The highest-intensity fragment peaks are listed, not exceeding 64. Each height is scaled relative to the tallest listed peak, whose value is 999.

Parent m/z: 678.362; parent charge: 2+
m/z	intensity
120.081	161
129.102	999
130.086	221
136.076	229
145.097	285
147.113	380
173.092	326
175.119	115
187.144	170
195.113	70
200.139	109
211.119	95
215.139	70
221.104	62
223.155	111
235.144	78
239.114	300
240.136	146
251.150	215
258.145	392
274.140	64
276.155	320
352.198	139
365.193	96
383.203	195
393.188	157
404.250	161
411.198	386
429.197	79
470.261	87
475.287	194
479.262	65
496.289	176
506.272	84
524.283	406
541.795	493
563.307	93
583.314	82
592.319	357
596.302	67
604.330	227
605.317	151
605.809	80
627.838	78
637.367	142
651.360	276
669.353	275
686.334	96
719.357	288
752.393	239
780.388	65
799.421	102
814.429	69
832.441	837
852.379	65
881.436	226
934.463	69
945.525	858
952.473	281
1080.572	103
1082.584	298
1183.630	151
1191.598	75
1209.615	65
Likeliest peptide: TATHLLDEAKEK
Estimated confidence: secure, 99%
Alternative assignments: n/a
Modifications: none | Monoisotopic mass: 1354.7092 Da | Explained intensity: 84% | Bond coverage: 11 of 11 | Protein match: Dihydrolipoyl dehydrogenase (Ferpe_0825, H9UBP8) | Location: 53-64
Matched peaks: 147.113 = y1; 276.155 = y2; 404.250 = y3; 475.287 = y4; 604.330 = y5; 719.357 = y6; 832.441 = y7; 945.525 = y8; 1082.584 = y9; 541.795 = y9++; 1183.630 = y10; 592.319 = y10++; 627.838 = y11++; 173.092 = b2; 274.140 = b3; 411.198 = b4; 524.283 = b5; 637.367 = b6; 752.393 = b7; 881.436 = b8; 952.473 = b9; 1080.572 = b10; 1209.615 = b11; 129.102 = y1-H2O; 130.086 = y1-NH3; 258.145 = y2-H2O; 814.429 = y7-H2O; 583.314 = y10-H2O++; 393.188 = b4-H2O; 506.272 = b5-H2O; 934.463 = b9-H2O; 1191.598 = b11-H2O; 596.302 = b11-H2O++; 145.097 = a2; 383.203 = a4; 496.289 = a5; 669.353 = precursor-H2O++; 200.139 = int AK; 211.119 = int TH-CO; 221.104 = int TH-H2O; 223.155 = int HL-CO; 239.114 = int TH; 251.150 = int HL; 352.198 = int THL; 429.197 = int LDEA; 479.262 = int HLLD

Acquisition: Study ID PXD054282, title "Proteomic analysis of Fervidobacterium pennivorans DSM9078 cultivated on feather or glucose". This one is from Fervidobacterium pennivorans DSM 9078. Experimental condition: strain: DSM 9078; genome: CP003260. For digestion, trypsin was used. The experiment used Orbitrap Exploris 480 as its mass spectrometer.